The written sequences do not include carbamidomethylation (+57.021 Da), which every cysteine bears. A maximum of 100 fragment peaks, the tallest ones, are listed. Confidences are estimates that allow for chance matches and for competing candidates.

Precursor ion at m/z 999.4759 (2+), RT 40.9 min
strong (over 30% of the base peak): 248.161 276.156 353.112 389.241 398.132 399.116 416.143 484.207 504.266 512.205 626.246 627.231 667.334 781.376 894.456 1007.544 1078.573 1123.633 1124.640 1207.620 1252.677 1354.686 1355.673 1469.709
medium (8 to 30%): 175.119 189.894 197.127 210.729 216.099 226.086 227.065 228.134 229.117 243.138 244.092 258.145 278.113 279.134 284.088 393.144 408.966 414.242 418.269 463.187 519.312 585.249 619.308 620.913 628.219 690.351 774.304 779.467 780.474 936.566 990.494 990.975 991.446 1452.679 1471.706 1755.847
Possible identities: {"QDGDIDFEALLNYDIEK": 0.99}
Monoisotopic mass: 1996.9266 Da
Explained intensity: 63%
Backbone bonds with an ion: 13 of 16
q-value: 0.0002
Residues the ladder does not order: Q1-D2, G3-D4, E16-K17
Matched peaks:
399.116	b4-NH3
1469.709	y12
1078.573	y9
781.376	y6
894.456	y7
667.334	y5
1207.620	y10
1354.686	y11
1007.544	y8
398.132	b4-H2O
416.143	b4
627.231	b6-NH3
504.266	y4
512.205	b5-NH3
389.241	y3
626.246	b6-H2O
276.156	y2
284.088	b3-NH3
1452.679	y12-NH3
227.065	b2-NH3
774.304	b7-NH3
229.117	int DI
258.145	y2-H2O
990.975	prec-NH3++
278.113	int NY
244.092	b2
226.086	b2-H2O
216.099	a2
228.134	int LN

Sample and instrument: The sample: organism: Plasmodium falciparum; strain: NF54; extract: streptavidin pull-down of biotinylated proteins; method: nanoLC-MS/MS Orbitrap Exploris 480 DDA positive mode. The proteins had been digested by trypsin. Fragmentation = HCD.